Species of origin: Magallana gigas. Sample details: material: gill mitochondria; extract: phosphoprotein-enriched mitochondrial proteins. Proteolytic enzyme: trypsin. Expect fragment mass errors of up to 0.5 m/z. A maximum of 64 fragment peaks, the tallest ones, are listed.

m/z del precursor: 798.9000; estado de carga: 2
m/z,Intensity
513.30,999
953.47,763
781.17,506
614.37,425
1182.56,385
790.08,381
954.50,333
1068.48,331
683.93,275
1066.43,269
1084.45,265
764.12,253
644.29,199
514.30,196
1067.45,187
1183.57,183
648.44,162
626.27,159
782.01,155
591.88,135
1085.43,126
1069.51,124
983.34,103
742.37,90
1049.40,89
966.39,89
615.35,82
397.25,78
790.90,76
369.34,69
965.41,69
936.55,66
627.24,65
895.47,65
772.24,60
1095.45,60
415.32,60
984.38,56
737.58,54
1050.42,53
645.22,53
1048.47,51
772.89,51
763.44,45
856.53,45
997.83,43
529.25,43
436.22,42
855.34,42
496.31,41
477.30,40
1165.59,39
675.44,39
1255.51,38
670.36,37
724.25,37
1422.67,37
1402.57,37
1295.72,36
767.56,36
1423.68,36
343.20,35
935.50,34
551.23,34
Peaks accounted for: 477.30 y7²⁺ | 626.27 b5-H2O or y5-NH3 | 644.29 b5 | 645.22 b5 isotope | 742.37 y11²⁺ | 763.44 a6 | 790.08 parent-H2O²⁺ | 935.50 y7-H2O | 953.47 y7 | 1068.48 y8 | 1069.51 y8 isotope | 1165.59 b9 | 1182.56 y9-NH3 | 1183.57 y9-NH3 isotope | 1422.67 a11
Candidate: LRQMDFYNPERK
Posterior probability: 0.60
Runners-up: LRQDMFYNPERK [0.35]
Two adjacent residues could be the other way round.
Measured neutral mass: 1595.785 Da